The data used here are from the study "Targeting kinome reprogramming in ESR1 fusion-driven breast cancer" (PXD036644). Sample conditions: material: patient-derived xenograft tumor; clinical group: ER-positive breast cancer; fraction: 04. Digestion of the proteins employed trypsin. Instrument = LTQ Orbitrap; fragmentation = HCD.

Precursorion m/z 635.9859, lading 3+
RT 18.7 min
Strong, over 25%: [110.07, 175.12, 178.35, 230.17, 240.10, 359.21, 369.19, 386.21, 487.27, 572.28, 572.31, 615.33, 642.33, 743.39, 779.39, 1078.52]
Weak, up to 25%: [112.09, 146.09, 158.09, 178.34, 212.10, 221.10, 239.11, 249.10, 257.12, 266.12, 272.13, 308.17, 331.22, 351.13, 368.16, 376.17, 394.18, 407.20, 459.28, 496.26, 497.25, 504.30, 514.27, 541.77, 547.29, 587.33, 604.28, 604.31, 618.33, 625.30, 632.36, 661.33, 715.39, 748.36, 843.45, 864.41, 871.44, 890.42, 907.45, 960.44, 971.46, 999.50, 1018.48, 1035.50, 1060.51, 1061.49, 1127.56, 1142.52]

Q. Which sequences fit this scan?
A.
#1 (tmt)-Q(deam)QQQQQQHQQPNR	very strong

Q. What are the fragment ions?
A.
110.07	imm(H)
112.09	imm(R-17)
158.09	y1-17
175.12	y1
212.10	internal PN
230.17	whole tag
257.12	internal QQ
266.12	internal QH
272.13	y2-17
331.22	a1
359.21	b1
369.19	y3-17
386.21	y3
394.18	internal QQH
459.28	a2
487.27	b2
496.26	y4-18
497.25	y4-17
514.27	y4
587.33	a3
615.33	b3
625.30	y5-17
642.33	y5
715.39	a4
743.39	b4
779.39	y6
843.45	a5
871.44	b5
890.42	y7-17
907.45	y7
999.50	b6
1018.48	y8-17
1035.50	y8
1127.56	b7

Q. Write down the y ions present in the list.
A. y1, y3, y4, y5, y6, y7 and y8.

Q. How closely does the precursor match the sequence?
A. The theoretical m/z is 635.9874, which gives an error of -2.4 ppm.

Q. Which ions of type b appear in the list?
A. b1, b2, b3, b4, b5, b6 and b7.

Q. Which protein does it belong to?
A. GRB10-interacting GYF protein 2 (GIGYF2, Q6Y7W6, Homo sapiens), residues 1016 to 1028.